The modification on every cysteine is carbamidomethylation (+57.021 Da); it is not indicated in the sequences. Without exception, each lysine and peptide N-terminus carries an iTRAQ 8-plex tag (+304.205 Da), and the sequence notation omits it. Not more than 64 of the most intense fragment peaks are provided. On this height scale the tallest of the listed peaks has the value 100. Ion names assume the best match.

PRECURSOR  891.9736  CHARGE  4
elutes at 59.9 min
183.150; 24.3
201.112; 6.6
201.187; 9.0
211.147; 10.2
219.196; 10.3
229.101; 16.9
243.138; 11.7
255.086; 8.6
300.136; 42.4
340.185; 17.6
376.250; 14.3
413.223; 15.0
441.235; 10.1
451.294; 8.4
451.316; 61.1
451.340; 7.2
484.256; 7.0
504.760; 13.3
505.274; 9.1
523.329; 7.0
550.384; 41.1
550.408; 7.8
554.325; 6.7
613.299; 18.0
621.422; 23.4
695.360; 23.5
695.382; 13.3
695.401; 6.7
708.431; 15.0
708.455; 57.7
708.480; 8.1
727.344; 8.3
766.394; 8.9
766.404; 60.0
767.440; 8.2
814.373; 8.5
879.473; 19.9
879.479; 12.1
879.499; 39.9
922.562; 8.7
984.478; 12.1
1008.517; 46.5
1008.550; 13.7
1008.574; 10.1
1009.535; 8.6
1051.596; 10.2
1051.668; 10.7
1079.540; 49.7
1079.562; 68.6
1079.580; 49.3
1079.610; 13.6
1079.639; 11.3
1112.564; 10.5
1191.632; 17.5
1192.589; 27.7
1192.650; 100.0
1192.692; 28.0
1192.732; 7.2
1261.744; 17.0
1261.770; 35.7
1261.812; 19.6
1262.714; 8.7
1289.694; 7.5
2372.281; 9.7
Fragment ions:
y1 +K: 451.32
y2 +V: 550.38
y3 +A: 621.42
y4 +S: 708.46
y6 +TL: 922.56
y7 +E: 1051.60
y9 +PI: 1261.77
y10++ +Q: 695.40
b1 +A: 376.25
b2 +F: 523.33
b4 +GD: 695.36
b5 +A: 766.40
b6 +L: 879.48
b7 +E: 1008.52
b8 +A: 1079.56
b9 +I: 1192.65
b10 +P: 1289.69
int(IP-CO): 183.15
int(IP): 211.15
int(PM): 229.10
int(PMA): 300.14
int(PIE): 340.19
int(AIPM): 413.22
int(PIET): 441.24
int(PMALA): 484.26
int(PMALAE): 613.30
b7 isotope: 1009.54
Potential peptides:
  AFGDALEAIPMALAENSGLQPIETLSAVK (secure, 99%)
Modified residues: only the fixed ones; Theoretical neutral mass: 3563.9370 Da; Intensity explained: 58%; Bonds covered: 17 of 28; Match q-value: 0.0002

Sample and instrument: Sample source (organism): Arachis hypogaea. Conditions of this sample: run type: fraction series; material: shell; extract: high-pH reversed-phase peptide fraction; itraq channels: mixed treatment conditions. The peptides come from proteins digested with trypsin. Analysis was carried out on TripleTOF 5600.